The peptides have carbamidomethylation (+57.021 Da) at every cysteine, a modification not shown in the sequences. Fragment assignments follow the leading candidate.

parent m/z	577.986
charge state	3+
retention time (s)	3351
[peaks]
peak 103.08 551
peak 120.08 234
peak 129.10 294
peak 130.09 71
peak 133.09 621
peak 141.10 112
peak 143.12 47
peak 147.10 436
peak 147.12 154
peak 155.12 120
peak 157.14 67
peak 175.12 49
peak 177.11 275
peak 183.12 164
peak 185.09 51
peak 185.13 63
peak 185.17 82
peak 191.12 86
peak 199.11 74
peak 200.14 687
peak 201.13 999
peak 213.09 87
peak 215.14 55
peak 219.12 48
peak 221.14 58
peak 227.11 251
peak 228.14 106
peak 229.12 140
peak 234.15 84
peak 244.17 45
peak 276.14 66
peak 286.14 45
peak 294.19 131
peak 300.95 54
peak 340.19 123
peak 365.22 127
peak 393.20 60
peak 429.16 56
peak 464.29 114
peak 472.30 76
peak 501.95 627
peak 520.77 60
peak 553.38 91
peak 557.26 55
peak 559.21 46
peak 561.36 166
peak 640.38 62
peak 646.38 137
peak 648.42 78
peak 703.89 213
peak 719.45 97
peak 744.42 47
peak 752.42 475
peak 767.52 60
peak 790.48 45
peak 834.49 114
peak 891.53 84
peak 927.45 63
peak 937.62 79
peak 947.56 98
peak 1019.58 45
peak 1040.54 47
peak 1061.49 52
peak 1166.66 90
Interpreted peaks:
* 147.12 = y1 +K
* 294.19 = y2 +F
* 365.22 = y3 +A
* 183.12 = y3(2+)
* 464.29 = y4 +V
* 648.42 = y6 +AI
* 719.45 = y7 +A
* 834.49 = y8 +D
* 947.56 = y9 +L
* 646.38 = y12(2+) +SEK
* 703.89 = y13(2+) +D
* 752.42 = y14(2+) +P
* 501.95 = y14(3+)
* 229.12 = b2 +DL
* 393.20 = b7(2+)
* 129.10 = y1-H2O
* 130.09 = y1-NH3
* 201.13 = a2
* 120.08 = immonium F
First choice: DLPDSEKLDAAIVAFK
Match confidence: high, 99%
Competing matches: none found
PTMs: none; Calculated mass: 1730.9091 Da; Backbone bonds with an ion: 11 of 15; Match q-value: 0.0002; Species: Carnobacterium divergens
Probable second peptide in the scan: NIPEIFQTTIDKVSK, charge 3, m/z 578.33; its peaks: b2 228.14, y2 234.15, y7 790.48, y8 891.53, y9 1019.58, y10 1166.66

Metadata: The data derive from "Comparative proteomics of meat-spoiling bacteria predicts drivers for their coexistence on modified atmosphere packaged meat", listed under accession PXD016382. Experimental condition: material: bacterial cells; medium: meat simulation medium; time: exponential growth phase. Protease: trypsin. Data were collected with HCD fragmentation on Q Exactive HF-X.